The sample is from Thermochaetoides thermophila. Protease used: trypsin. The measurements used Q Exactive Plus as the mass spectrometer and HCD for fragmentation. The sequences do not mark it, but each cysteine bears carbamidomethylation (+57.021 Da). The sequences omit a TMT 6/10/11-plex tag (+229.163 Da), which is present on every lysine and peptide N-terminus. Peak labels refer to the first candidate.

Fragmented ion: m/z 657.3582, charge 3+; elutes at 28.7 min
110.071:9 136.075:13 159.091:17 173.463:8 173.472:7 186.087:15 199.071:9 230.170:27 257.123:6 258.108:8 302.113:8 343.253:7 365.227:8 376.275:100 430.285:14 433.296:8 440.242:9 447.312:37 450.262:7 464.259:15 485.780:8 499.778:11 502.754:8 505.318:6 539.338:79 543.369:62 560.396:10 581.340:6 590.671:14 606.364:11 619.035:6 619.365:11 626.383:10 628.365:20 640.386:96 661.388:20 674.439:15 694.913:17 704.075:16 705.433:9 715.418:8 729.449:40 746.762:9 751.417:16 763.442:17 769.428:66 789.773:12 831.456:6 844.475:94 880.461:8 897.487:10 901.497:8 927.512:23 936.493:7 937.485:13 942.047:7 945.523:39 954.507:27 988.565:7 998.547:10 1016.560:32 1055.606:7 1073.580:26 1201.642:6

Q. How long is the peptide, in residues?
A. Residues: 13.

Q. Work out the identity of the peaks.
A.
mz,ion
376.28,y1
640.39,y3
844.48,b5
539.34,y2
769.43,y4
543.37,b3
729.45,b4
945.52,b6
1016.56,b7
230.17,cleaved tag
954.51,y6
1073.58,b8
927.51,b6-H2O
159.09,imm W
751.42,y4-H2O
186.09,int(GQ)
430.29,b2
136.08,imm Y
937.49,y6-NH3
998.55,b7-H2O
897.49,y5
440.24,y5-H2O²⁺
880.46,y5-NH3
258.11,int(QE)
302.11,int(WD)
936.49,y6-H2O
988.57,a7
343.25,b1
257.12,int(AGQ)
1201.64,b9

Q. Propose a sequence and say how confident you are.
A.
* LSLWDTAGQETYK [confident]

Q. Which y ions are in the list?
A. y1, y2, y3, y4, y5 and y6.